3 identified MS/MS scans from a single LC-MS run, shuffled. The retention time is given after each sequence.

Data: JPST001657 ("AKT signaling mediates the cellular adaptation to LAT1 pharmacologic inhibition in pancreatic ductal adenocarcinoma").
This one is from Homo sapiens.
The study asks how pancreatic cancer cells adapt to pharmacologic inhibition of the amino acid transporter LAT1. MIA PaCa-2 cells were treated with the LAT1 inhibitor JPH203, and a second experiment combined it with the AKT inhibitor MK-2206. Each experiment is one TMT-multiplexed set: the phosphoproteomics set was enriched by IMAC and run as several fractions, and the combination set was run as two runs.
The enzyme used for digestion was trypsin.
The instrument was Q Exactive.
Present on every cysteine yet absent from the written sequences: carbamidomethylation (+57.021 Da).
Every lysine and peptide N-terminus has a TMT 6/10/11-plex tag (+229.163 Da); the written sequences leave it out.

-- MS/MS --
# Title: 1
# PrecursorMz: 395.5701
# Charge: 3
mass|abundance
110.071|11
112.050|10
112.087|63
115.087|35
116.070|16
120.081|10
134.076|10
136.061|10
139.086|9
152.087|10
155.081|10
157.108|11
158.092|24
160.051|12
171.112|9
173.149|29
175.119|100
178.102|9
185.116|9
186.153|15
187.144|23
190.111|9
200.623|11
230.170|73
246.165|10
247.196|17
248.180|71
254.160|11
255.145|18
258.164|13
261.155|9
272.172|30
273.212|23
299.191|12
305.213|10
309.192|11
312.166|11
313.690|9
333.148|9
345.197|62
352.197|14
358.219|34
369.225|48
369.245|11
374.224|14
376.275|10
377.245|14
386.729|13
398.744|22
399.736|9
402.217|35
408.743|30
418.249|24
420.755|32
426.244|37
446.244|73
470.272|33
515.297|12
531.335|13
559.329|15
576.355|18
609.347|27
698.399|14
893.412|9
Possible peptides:
- DTLRTPPR [99%]
Peak assignments: R-17 immonium at 112.087 | y1-18 at 157.108 | y1-17 at 158.092 | y1 at 175.119 | y3^2 at 185.116 | whole tag at 230.170 | y2-18 at 254.160 | y2-17 at 255.145 | y2 at 272.172 | y5^2 at 313.690 | b1 at 345.197 | y3-17 at 352.197 | b4^2 at 358.219 | y3 at 369.225 | b5-18^2 at 399.736 | b5^2 at 408.743 | a2 at 418.249 | y7^2 at 420.755 | b2 at 446.244 | y4 at 470.272 | a3 at 531.335 | b3 at 559.329 | y5-17 at 609.347 | b4-17 at 698.399
RT: 40.1 min

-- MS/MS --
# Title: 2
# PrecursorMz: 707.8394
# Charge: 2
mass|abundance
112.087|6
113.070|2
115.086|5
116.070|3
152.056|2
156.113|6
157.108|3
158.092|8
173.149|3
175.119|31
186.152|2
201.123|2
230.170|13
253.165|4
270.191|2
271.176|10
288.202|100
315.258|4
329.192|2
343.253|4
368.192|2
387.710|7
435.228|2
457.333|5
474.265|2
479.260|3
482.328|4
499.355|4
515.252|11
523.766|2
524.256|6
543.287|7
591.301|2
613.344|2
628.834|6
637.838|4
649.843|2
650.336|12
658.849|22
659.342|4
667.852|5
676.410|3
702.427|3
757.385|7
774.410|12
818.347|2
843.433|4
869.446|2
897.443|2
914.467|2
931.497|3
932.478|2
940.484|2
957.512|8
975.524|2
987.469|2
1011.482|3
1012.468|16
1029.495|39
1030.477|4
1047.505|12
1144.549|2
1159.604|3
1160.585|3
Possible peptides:
- LRCDS[+79.9663]ADLR [99%]
Peak assignments: R-17 immonium at 112.087 | y1-18 at 157.108 | y1-17 at 158.092 | y1 at 175.119 | whole tag at 230.170 | y2-18 at 270.191 | y2-17 at 271.176 | y2 at 288.202 | a1 at 315.258 | b1 at 343.253 | b4^2 at 387.710 | y4 at 474.265 | b2-17 at 482.328 | b2 at 499.355 | b7-98^2 at 515.252 | y5-98 at 543.287 | prec-98^2 at 658.849 | b4-17 at 757.385 | b4 at 774.410 | y7-98 at 818.347 | b5-98 at 843.433 | b6-98 at 914.467 | b7-98 at 1029.495
RT: 46.2 min

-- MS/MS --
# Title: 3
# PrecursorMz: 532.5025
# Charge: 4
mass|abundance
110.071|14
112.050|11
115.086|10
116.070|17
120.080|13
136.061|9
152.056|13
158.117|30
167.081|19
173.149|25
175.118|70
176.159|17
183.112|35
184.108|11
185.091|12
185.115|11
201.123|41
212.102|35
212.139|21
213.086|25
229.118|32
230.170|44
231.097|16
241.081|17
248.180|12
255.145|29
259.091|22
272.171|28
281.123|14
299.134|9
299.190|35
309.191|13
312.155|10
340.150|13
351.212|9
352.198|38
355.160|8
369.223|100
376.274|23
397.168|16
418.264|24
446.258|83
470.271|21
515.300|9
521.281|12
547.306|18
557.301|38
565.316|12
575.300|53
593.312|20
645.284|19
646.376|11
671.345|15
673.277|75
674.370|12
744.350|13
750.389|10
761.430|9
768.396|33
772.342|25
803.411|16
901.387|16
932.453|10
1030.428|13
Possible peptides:
- S[+79.9663]FEVEEVETPNSTPPR [99%]
Peak assignments: F immonium at 120.080 | y1 at 175.118 | int PN-28 at 184.108 | y3^2 at 185.115 | int EV-28 at 201.123 | int PN at 212.102 | int ET-18 at 213.086 | int EV at 229.118 | whole tag at 230.170 | int ET at 231.097 | int EE-18 at 241.081 | y2-17 at 255.145 | int EE at 259.091 | y2 at 272.171 | int PNS-18 at 281.123 | int PNS at 299.134 | y3-18 at 351.212 | y3-17 at 352.198 | y3 at 369.223 | b1 at 397.168 | b2-98 at 446.258 | y4 at 470.271 | y5 at 557.301 | b3-98 at 575.300 | a3 at 645.284 | y6 at 671.345 | b3 at 673.277 | b4-98 at 674.370 | a4 at 744.350 | y7-18 at 750.389 | y7 at 768.396 | b4 at 772.342 | b5-98 at 803.411 | b5 at 901.387 | b6-98 at 932.453 | b6 at 1030.428
RT: 67.8 min